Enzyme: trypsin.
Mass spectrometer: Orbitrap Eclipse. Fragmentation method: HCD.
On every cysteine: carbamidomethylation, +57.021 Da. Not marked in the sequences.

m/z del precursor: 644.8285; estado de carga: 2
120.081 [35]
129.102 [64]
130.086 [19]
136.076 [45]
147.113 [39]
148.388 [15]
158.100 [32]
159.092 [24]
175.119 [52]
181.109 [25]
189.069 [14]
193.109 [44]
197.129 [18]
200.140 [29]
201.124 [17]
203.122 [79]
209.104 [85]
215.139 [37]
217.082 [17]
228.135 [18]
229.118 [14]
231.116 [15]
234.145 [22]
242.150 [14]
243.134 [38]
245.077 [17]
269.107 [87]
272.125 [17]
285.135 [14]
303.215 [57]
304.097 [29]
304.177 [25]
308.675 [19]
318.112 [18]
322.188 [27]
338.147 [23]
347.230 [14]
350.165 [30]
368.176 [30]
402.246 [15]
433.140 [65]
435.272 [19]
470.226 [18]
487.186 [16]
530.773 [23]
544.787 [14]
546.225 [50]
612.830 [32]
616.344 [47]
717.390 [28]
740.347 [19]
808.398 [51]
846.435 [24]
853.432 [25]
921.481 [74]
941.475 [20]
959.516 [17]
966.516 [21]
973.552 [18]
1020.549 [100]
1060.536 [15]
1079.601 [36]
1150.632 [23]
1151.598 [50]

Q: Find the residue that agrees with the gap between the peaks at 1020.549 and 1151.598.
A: The separation is 131.049, consistent with methionine (M) at residue mass 131.040.

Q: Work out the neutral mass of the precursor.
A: Result 1287.642 Da; calc: (m/z − 1.00728) × 2.

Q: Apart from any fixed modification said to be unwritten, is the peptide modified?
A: The answer is no.

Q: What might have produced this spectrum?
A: HMVLGFSDNLR - 99%

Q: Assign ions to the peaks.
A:
y1	175.119
y3	402.246
y7	808.398
y8	921.481
y9	1020.549
y10	1151.598
b2	269.107
b3	368.176
b3-H2O	350.165
imm F	120.081
Apparently also in the isolation window: MVDENCVGFDHTVKPVSDVELETPTDKR, 5+, precursor 644.31. Ions: b2 231.116, y2 303.215, y5 616.344, y6 717.390, y7 846.435, y8 959.516